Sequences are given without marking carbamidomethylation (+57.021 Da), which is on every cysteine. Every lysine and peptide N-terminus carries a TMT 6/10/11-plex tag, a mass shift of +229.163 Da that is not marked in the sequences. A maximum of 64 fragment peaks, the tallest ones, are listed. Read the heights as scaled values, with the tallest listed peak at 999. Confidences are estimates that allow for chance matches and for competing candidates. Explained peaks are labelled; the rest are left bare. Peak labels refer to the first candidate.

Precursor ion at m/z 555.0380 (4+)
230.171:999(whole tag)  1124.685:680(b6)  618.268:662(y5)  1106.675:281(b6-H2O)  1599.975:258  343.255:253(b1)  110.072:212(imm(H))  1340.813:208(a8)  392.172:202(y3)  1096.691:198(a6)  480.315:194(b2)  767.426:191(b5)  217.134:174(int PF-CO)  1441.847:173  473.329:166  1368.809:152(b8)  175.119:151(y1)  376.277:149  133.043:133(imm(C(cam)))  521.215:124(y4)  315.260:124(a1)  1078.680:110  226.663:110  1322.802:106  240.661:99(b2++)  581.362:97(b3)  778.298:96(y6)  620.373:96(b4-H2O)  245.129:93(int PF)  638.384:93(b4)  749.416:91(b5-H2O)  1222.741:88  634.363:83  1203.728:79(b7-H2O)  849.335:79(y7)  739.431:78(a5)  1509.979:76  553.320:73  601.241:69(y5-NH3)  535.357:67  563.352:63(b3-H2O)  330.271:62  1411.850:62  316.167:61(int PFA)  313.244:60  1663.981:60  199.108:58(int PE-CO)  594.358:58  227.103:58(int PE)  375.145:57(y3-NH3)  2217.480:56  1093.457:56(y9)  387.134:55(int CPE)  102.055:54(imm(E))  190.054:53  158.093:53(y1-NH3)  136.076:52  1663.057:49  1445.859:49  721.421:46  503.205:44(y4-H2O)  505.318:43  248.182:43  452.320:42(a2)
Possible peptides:
1) IHTGEKPFACPECGR (confident)
Elemental formula: C90[13C]8H155N25[15N]2O27S2 | Theoretical neutral mass: 2216.1236 Da | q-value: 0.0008 | Species: Homo sapiens | Neutral mass: 2216.123 Da | Residues whose order the peaks leave open: P7-F8, C13-G14

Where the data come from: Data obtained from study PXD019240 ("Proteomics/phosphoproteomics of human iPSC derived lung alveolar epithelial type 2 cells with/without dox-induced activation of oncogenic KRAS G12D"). The sample was obtained from Homo sapiens. Recorded for this sample: strain: iPSC line with NKX2-1 GFP and SFTPC tdTomato reporters; material: iPSC-derived alveolar epithelial type 2 cells; genotype: doxycycline-inducible KRAS G12D in AAVS1; extract: whole proteome; tmt mix: doxycycline vs vehicle. Digestion was done with trypsin. Note that the instrument was Q Exactive HF-X. Multiply charged fragments may be listed at their singly charged m/z, since the data were charge-deconvoluted.